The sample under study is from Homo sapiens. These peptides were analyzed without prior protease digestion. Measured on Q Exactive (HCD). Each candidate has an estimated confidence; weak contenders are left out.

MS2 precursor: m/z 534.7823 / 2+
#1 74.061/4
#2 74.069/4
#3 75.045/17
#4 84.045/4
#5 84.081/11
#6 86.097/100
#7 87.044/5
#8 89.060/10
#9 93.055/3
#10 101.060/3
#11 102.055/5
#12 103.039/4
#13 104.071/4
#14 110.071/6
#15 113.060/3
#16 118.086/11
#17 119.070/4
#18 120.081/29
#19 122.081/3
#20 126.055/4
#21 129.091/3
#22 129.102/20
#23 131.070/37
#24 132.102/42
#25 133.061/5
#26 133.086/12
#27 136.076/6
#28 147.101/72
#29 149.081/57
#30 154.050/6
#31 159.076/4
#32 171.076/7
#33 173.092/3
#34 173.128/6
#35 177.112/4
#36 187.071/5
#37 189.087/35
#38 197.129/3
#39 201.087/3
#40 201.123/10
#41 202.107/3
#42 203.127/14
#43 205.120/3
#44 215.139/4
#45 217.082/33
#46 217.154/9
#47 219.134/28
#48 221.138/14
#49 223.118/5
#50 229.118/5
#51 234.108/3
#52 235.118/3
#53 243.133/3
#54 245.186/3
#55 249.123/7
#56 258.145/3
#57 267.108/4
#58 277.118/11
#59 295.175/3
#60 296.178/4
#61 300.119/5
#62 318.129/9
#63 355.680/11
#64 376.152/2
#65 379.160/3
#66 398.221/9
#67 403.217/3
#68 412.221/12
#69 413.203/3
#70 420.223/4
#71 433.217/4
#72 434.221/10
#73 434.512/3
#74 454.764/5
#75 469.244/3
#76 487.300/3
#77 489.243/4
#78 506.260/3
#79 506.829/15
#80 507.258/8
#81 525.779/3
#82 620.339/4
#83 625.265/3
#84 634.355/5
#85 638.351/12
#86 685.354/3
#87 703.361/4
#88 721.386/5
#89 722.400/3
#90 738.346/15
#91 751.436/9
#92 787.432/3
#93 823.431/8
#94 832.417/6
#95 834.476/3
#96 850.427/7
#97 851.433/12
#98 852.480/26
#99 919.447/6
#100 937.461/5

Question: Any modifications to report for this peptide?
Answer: None.

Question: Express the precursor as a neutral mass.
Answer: Neutral mass: 1067.550 Da; formula: (m/z − 1.00728) × 2.

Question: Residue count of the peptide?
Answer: Peptide length = 10 residues.

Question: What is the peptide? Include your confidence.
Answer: SETLKGSFSL [0.99]

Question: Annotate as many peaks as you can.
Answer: 132.10 y1 | 219.13 y2 | 638.35 y6 | 751.44 y7 | 852.48 y8 | 217.08 b2 | 318.13 b3 | 703.36 b7 | 850.43 b8 | 937.46 b9 | 201.12 y2-H2O | 620.34 y6-H2O | 834.48 y8-H2O | 300.12 b3-H2O | 413.20 b4-H2O | 685.35 b7-H2O | 832.42 b8-H2O | 919.45 b9-H2O | 189.09 a2 | 525.78 p-H2O^2 | 379.16 internal-GSFS | 420.22 internal-KGSF | 74.06 Imm-T | 84.05 Imm-E-H2O | 84.08 Imm-K-NH3 | 86.10 Imm-L/I | 102.06 Imm-E | 120.08 Imm-F

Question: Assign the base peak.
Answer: The signal at m/z 86.097 is annotated Imm-L/I: the immonium ion of leucine or isoleucine.

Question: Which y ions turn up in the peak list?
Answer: y1, y2, y6, y7 and y8.

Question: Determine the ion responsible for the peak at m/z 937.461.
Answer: For m/z 937.461, the assignment is b9: the first 9 residues (SETLKGSFS), charge 1+.

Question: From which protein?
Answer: Tyrosine-protein kinase Lyn (LYN, P07948), residues 158 to 167.